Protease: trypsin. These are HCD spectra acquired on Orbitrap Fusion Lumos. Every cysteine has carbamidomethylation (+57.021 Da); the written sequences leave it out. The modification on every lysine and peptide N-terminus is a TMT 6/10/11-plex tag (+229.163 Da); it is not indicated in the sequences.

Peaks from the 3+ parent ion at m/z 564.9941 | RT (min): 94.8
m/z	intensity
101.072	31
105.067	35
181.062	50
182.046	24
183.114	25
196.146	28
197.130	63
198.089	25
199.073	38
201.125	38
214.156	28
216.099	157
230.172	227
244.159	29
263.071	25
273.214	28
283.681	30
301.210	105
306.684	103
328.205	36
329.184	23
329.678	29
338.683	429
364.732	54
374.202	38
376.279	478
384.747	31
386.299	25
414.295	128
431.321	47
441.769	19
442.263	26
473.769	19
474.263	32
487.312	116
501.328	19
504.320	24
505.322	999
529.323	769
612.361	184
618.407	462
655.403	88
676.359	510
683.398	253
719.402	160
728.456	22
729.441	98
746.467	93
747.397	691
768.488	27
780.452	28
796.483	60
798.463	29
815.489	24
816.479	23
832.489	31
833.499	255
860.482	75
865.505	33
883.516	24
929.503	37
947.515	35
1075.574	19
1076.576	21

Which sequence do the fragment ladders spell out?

The 3+ precursor ion, m/z 564.9941, has neutral mass 1691.960 Da.

y series, read from the C-terminus, starting from water plus a proton (19.018):
y1 376.279: +357.261 = K(+229.16)
y2 505.322: +129.043 = E
y3 618.407: +113.085 = L/I
y4 746.467: +128.060 = Q
y5 833.499: +87.032 = S
Beyond the last y ion, up to the whole peptide (MH+): 859.47 = a stretch of undetermined residues

b fragments, read from the N-terminus, starting with one proton (1.007):
b1 301.210: +300.203 = A with the terminal +229.16
b2 414.295: +113.085 = L/I
b3 529.323: +115.028 = D
b4 676.359: +147.036 = M(+15.99)
b5 747.397: +71.038 = A
b6 860.482: +113.085 = L/I
b7 947.515: +87.033 = S
b8 1075.574: +128.059 = Q
Beyond the last b ion, up to the whole peptide (MH+, less water): 599.38 = a stretch of undetermined residues

Matched peptide: ALDM(ox)ALSQIEK. Calculated mass: 1691.953 Da. The ladders do not distinguish L from I.

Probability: 99%
Labelled peaks:
mz,ion
101.07,imm(Q)
183.11,LS-H2O internal
198.09,SQ-H2O internal
201.13,LS internal
216.10,SQ internal
230.17,whole tag
244.16,y2-H2O++
263.07,DM(ox) internal
273.21,a1
301.21,b1
329.18,LSQ internal
364.73,y4-H2O++
376.28,y1
386.30,a2
414.30,b2
487.31,y2-H2O
501.33,a3
505.32,y2
529.32,b3
612.36,b4-CH4SO
618.41,y3
676.36,b4
683.40,b5-CH4SO
719.40,a5
728.46,y4-H2O
729.44,y4-NH3
746.47,y4
747.40,b5
796.48,b6-CH4SO
815.49,y5-H2O
816.48,y5-NH3
832.49,a6
833.50,y5
860.48,b6
883.52,b7-CH4SO
929.50,b7-H2O
947.52,b7
1075.57,b8
1076.58,b8 isotope